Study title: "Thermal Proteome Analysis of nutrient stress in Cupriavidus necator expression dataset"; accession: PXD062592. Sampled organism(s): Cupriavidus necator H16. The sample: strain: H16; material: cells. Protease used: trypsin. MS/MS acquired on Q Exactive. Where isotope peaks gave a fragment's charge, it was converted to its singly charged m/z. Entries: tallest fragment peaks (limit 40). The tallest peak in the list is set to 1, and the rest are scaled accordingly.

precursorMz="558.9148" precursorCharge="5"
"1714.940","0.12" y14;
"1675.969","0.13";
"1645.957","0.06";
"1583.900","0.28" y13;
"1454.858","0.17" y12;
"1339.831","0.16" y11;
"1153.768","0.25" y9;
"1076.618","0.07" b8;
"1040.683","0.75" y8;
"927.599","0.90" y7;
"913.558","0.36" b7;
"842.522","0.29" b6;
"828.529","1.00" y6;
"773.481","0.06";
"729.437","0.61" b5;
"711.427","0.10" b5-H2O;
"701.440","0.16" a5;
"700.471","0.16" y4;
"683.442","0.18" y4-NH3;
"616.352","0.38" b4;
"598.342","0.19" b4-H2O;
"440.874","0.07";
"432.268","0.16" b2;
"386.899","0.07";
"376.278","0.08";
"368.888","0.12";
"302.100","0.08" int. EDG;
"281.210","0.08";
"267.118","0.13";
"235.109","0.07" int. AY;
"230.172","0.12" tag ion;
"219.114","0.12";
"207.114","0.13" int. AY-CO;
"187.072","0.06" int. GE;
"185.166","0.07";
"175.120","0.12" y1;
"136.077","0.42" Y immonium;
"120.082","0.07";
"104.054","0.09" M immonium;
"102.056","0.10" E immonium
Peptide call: (tmt)-TTPSIIAYMEDGEILVGAPAK(tmt)R (very strong, 99%)
Chemical formula: C119[13C]8H210N28[15N]2O37S | Calculated monoisotopic mass: 2789.5403 Da | Share of listed intensity explained: 87% | Backbone bonds with an ion: 15 of 21 | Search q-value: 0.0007 | Protein match: Chaperone protein DnaK (dnaK, Q0K757) | Organism: Cupriavidus necator | Neutral mass: 2789.538 Da | Order not shown by the fragments: T1-T2, P3-S4, G12-E13, G17-A18, P19-K21